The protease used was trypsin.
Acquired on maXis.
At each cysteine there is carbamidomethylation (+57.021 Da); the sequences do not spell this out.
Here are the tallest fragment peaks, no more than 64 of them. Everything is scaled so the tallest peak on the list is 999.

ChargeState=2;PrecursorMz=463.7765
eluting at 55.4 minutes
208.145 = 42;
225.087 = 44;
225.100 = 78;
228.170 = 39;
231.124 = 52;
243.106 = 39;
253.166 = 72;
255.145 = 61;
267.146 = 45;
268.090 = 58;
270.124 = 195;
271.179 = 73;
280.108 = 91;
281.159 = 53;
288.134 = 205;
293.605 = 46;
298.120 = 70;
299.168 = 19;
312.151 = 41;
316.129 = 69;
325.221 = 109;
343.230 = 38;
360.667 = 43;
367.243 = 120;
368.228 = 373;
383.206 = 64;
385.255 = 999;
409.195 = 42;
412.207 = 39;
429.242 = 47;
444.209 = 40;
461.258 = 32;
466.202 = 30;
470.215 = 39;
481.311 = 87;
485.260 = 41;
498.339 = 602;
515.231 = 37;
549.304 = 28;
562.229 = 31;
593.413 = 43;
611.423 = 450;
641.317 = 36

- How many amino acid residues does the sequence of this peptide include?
  Peptide length = 7 residues.

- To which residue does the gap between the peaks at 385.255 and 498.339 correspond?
  For a gap of 113.084, the match is leucine or isoleucine (L/I), with residue mass 113.084.

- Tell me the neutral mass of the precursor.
  Evaluating 2 × (m/z − 1.00728) gives 925.538 Da.

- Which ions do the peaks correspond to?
  385.255: y3; 498.339: y4; 611.423: y5; 316.129: b2; 271.179: y2-NH3; 367.243: y3-H2O; 368.228: y3-NH3; 481.311: y4-NH3; 298.120: b2-H2O; 288.134: a2

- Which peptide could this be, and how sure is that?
  - EWLLPLR (probable)

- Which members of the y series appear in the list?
  y3, y4 and y5.

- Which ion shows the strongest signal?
  m/z 385.255 is labelled y3, which refers to the last 3 residues (PLR), charge 1+.